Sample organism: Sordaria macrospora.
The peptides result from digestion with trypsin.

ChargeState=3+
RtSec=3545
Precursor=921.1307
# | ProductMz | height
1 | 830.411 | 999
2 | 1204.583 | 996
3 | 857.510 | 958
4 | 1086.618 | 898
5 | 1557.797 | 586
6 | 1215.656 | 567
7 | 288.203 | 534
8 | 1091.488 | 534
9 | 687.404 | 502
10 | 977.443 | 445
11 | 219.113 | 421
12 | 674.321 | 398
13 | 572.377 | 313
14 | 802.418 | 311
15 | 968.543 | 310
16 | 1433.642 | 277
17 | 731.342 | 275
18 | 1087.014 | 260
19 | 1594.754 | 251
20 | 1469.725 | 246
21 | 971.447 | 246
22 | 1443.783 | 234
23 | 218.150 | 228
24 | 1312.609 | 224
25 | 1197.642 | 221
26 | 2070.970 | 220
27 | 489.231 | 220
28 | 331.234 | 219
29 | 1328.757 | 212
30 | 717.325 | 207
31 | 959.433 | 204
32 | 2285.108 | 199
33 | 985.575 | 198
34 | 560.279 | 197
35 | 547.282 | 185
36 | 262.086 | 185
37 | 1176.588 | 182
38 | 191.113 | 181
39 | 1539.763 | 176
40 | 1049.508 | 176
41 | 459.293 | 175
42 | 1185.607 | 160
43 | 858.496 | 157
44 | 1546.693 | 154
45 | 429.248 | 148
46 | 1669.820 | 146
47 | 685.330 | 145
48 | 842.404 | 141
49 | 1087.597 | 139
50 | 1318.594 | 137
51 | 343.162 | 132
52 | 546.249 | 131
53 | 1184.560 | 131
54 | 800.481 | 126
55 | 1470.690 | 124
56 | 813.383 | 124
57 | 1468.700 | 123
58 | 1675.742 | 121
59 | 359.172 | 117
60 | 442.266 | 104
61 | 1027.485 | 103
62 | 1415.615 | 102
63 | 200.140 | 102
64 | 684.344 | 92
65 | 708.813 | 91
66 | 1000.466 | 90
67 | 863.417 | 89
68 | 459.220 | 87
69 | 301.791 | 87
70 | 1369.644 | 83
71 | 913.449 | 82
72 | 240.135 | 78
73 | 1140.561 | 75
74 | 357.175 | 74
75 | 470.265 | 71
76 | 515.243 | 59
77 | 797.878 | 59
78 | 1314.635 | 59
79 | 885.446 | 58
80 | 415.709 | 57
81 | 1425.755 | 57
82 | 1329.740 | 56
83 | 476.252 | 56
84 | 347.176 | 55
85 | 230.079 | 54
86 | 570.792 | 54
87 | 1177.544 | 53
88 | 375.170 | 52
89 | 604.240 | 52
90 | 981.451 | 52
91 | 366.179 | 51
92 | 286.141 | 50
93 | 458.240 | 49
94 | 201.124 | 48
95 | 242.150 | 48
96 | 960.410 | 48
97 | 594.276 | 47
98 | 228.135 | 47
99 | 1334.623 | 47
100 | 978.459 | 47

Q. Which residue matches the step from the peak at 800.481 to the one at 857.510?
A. Observed difference: 57.029. Matching residue: glycine (G). Residue mass: 57.021.

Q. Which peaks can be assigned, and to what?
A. y2+ 218.150 | y3+ 331.234 | y4+ 459.293 | y5+ 572.377 | y6+ 687.404 | y7+ 800.481 | y8+ 857.510 | y9+ 985.575 | y10+ 1086.618 | y11+ 1215.656 | y14+ 1557.797 | b6+ 560.279 | b7+ 674.321 | b8+ 731.342 | b8++ 366.179 | b9+ 830.411 | b9++ 415.709 | b10+ 977.443 | b10++ 489.231 | b11+ 1091.488 | b11++ 546.249 | b12+ 1204.583 | b14+ 1433.642 | b14++ 717.325 | b19++ 981.451 | y2-H2O+ 200.140 | y2-NH3+ 201.124 | y4-NH3+ 442.266 | y9-NH3+ 968.543 | y11-H2O+ 1197.642 | y13-H2O+ 1425.755 | b9-NH3+ 813.383 | b10-CH4SO+ 913.449 | b10-H2O+ 959.433 | b11-CH4SO+ 1027.485 | b12-NH3++ 594.276 | b14-CH4SO+ 1369.644 | b14-NH3++ 708.813 | a9+ 802.418 | int NI 228.135 | int ND 230.079 | int LQ 242.150 | int M[Oxidation]N 262.086 | int GID 286.141 | int IND 343.162 | int DLQ 357.175 | int M[Oxidation]NI 375.170

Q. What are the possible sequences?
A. RASSSANGVM[Oxidation]NINDLETQGIDLQIAK (confident, 99%)
Another precursor seems to contribute: AFVSALTADNTSLGVQNVESAHGSDIR [z=3] - b2+ 219.113 | y2+ 288.203 | b5+ 476.252 | y5+ 547.282 | y6+ 684.344 | y9+ 971.447 | y11+ 1184.560